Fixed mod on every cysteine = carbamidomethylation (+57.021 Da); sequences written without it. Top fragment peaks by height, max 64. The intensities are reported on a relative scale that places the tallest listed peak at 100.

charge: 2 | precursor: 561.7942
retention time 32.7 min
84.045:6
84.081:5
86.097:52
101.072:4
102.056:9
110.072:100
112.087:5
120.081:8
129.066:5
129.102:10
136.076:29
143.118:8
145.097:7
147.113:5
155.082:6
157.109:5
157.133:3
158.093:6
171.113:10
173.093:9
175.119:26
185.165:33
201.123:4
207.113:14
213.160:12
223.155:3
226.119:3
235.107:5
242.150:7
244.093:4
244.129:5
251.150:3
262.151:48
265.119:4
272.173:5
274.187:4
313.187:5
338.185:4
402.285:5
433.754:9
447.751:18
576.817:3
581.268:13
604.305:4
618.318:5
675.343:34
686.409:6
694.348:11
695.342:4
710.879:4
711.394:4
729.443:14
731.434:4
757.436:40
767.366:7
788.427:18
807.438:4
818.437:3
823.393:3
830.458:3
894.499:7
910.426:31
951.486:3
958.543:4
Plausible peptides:
#1 VISELGGEYR, probability 99%
Mods: none | Formula: C49H79N13O17 | Share of listed intensity explained: 33% | Bond coverage: 6 of 9 | Observed mass: 1121.574 Da | Residues the ladder does not order: V1-I2, G6-E8
Assignments:
imm E-18 84.045
imm L/I 86.097
imm E 102.056
imm R-17 112.087
imm Y 136.076
y1-18 157.109
y1-17 158.093
y1 175.119
a2 185.165
b2 213.160
GGE internal 244.093
y2 338.185
y5 581.268
y6 694.348
y7 823.393
y8 910.426
Probably mixed in: RPIVGYAHLGGALDSR, 3+, precursor 561.31. Ions: y2 262.151, y6 618.318, y7 675.343, b7 757.436, y8 788.427, b8 894.499

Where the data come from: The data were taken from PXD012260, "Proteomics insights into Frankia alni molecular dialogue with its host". The sample was prepared from Frankia alni ACN14a. Experimental condition: strain: ACN14a. Enzyme: trypsin. Spectrometer: Q Exactive.